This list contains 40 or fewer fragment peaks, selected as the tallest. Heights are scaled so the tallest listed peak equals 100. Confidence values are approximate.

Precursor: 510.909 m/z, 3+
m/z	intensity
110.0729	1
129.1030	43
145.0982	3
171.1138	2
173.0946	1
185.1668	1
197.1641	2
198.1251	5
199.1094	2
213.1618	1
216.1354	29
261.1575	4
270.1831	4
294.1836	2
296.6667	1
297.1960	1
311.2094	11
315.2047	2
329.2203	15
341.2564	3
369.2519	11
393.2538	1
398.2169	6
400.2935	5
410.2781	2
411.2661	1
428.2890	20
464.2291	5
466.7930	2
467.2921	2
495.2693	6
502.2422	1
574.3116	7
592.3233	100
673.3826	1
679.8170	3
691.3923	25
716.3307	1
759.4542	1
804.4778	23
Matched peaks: 716.3307 (y7) | 679.8170 (y14(2+)) | 173.0946 (b2) | 129.1030 (y1-H2O) | 145.0982 (a2)
Peptide: TADADAAAKDDGQGPK, probability 60%
Apparently also in the isolation window: SKLVPPHGGK, 2+, precursor 510.31. Ions: 216.1354 (b2) | 261.1575 (y3) | 329.2203 (b3) | 398.2169 (y4) | 428.2890 (b4) | 495.2693 (y5) | 592.3233 (y6) | 691.3923 (y7) | 759.4542 (b7) | 804.4778 (y8)

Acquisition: The sample: material: cells; genotype: wild type; treatment: electron donor: ethanol; dose: 20 mM; medium: sulfate basal medium with cobalt and vitamin B12; time: mid-exponential phase. Digestion: trypsin. Data were collected with HCD fragmentation on Orbitrap Exploris 480.